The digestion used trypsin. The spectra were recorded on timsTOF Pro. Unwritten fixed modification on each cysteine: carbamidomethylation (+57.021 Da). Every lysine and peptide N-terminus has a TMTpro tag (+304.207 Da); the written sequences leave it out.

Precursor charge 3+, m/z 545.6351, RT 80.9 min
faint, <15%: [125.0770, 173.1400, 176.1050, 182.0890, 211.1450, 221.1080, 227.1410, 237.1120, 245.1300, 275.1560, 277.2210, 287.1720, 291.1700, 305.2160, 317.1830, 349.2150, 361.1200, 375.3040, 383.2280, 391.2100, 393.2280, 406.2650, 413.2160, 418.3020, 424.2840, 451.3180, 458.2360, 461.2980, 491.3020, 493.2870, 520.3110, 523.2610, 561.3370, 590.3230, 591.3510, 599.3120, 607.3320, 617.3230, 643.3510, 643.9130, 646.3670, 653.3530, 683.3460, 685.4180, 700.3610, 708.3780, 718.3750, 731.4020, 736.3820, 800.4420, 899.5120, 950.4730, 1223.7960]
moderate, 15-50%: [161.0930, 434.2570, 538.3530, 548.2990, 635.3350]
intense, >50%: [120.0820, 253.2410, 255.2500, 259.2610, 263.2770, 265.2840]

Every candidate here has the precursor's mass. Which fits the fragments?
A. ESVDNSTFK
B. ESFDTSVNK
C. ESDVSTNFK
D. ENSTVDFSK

ENSTVDFSK, candidate D.

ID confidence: 0.99
Fragment annotation:
120.0820	F immonium
305.2160	cleaved tag
406.2650	a(1)
434.2570	b(1)
451.3180	y(1)
520.3110	a(2)
538.3530	y(2)
548.2990	b(2)
607.3320	a(3)
617.3230	b(3)-18
635.3350	b(3)
685.4180	y(3)
718.3750	b(4)-18
736.3820	b(4)
800.4420	y(4)
899.5120	y(5)
950.4730	b(6)